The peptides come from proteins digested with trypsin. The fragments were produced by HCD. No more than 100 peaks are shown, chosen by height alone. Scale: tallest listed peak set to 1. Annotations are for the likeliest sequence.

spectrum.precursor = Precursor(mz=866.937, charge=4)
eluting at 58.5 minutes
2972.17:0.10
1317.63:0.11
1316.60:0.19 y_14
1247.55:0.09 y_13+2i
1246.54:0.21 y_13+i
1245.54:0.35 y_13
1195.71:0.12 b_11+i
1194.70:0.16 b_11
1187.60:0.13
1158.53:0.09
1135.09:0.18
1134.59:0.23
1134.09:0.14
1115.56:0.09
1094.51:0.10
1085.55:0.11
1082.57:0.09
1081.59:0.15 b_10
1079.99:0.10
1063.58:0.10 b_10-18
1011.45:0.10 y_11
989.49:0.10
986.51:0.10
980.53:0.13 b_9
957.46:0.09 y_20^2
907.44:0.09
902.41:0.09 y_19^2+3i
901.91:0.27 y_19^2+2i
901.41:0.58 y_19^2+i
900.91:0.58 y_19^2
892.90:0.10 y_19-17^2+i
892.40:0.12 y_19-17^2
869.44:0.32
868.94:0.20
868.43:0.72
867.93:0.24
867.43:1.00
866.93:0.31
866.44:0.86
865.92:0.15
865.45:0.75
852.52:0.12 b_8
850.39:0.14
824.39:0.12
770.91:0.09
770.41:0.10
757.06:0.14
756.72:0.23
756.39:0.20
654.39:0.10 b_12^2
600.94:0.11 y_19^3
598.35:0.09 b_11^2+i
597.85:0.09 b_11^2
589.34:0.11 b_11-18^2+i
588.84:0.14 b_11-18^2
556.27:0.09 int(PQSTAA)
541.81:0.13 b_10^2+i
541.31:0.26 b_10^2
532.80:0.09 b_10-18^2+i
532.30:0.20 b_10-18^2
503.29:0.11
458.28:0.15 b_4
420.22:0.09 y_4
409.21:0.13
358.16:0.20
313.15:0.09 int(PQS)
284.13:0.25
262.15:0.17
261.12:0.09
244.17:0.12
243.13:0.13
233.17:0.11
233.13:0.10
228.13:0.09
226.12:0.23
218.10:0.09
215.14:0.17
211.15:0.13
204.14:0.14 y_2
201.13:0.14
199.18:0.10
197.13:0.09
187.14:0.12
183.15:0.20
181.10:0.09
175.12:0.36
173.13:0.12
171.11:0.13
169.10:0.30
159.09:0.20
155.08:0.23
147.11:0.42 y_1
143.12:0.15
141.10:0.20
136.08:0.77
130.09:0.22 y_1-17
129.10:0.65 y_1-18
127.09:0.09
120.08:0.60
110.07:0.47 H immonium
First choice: STLRPPSLQTLLEDIPQSTAAPHTSSSGGDSEGK
Est. probability: 0.90
Modified residues: none | Backbone bonds with an ion: 14 of 33 | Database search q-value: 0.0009 | Measured neutral mass: 3463.719 Da | Order not fixed by the main ion series: S1-R4, P5-L8, E13-D14, P16-A20, P22-H23, T24-D30, S31-E32